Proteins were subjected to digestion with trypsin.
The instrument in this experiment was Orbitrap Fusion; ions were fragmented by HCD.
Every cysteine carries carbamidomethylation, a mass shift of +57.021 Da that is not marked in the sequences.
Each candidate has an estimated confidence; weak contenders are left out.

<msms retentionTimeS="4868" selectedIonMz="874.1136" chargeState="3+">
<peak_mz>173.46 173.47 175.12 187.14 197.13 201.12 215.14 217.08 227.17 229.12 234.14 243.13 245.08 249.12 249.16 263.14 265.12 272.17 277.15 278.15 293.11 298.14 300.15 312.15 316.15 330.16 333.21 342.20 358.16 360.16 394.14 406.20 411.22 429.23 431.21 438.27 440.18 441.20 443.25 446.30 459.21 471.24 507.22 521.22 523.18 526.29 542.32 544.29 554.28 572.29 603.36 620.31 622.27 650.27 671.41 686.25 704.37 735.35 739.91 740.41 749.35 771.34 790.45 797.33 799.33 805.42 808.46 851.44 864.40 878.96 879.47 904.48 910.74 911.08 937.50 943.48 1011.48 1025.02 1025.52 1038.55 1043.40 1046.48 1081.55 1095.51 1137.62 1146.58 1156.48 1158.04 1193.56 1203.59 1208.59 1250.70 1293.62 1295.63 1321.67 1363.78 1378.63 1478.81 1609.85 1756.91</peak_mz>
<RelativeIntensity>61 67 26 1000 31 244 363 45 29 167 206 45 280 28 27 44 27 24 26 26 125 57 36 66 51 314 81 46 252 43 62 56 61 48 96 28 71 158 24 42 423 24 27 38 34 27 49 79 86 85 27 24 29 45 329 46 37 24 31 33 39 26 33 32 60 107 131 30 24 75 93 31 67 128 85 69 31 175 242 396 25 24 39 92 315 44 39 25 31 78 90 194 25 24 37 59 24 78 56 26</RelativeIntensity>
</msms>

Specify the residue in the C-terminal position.
Lysine, i.e. K.

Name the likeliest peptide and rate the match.
  TLDEIYEFMDLLVTEHPQLVSK	99%

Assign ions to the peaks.
y2: 234.14
y3: 333.21
y4: 446.30
y6: 671.41
y7: 808.46
y8: 937.50
y9: 1038.55
y10: 1137.62
y11: 1250.70
y12: 1363.78
y13: 1478.81
y13(2+): 739.91
y14: 1609.85
y14(2+): 805.42
y15: 1756.91
y15(2+): 878.96
y16(2+): 943.48
y17(2+): 1025.02
y18(2+): 1081.55
y20(2+): 1203.59
b2: 215.14
b3: 330.16
b4: 459.21
b5: 572.29
b6: 735.35
b7: 864.40
y7-H2O: 790.45
b2-H2O: 197.13
b3-H2O: 312.15
b4-H2O: 441.20
b5-H2O: 554.28
a2: 187.14
a4: 431.21
a5: 544.29
int VT: 201.12
int DE-CO: 217.08
int LL: 227.17
int LD: 229.12
int EI: 243.13
int DE: 245.08
int IY-CO: 249.16
int YE-CO: 265.12
int IY: 277.15
int YE: 293.11
int DLL: 342.20
int LDE: 358.16
int MDL: 360.16
int FMD: 394.14
int EIY: 406.20
int PQLV: 438.27
int YEF: 440.18
int LVTE: 443.25
int LDEI: 471.24
int FMDL: 507.22
int DEIY: 521.22
int EFMD: 523.18
y13(2+) iso1: 740.41
y15(2+) iso1: 879.47
y17(2+) iso1: 1025.52

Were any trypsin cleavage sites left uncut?
It has none.

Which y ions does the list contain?
y2, y3, y4, y6, y7, y8, y9, y10, y11, y12, y13, y14, y15, y16, y17, y18 and y20.

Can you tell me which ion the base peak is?
The peak at m/z 187.14 is a2: the first 2 residues (TL), charge 1+, minus CO.